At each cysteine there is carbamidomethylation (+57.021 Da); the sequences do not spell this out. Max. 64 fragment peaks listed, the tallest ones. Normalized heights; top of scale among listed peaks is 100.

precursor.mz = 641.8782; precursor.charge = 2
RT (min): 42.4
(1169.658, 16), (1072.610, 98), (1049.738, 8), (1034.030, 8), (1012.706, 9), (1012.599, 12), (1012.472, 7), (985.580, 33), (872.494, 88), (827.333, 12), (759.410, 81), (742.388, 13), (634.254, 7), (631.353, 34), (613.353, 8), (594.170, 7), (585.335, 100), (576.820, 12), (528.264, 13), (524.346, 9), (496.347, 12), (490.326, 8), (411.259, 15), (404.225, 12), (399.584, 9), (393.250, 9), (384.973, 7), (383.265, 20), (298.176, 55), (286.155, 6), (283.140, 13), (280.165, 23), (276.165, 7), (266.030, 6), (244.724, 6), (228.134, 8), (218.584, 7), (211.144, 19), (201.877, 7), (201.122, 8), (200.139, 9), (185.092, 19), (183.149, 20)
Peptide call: LPSLLQNLQTR
Posterior probability: 0.99
Mods: none
Error: +1.1 ppm
Explained intensity: 82%
Backbone bonds with an ion: 8 of 10
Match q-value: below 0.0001
Protein's organism: Chaetomium thermophilum
Stretches of unproven order: N7-L8, T10-R11
Fragment annotation: 183.149 = a2; 185.092 = internal PS; 200.139 = internal NL-28; 201.122 = internal SL; 211.144 = b2; 228.134 = internal NL; 276.165 = y2; 280.165 = b3-18; 298.176 = b3; 383.265 = a4; 393.250 = b4-18; 404.225 = y3; 411.259 = b4; 496.347 = a5; 524.346 = b5; 576.820 = y10-17^2; 585.335 = y10^2; 631.353 = y5; 742.388 = y6-17; 759.410 = y6; 872.494 = y7; 985.580 = y8; 1072.610 = y9; 1169.658 = y10

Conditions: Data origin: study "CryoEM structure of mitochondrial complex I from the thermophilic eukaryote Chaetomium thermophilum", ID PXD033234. Species: Thermochaetoides thermophila. Experimental condition: material: purified mitochondrial complex I. Proteolysis was carried out with trypsin. The instrument was Orbitrap Fusion Lumos, and the fragmentation method was HCD.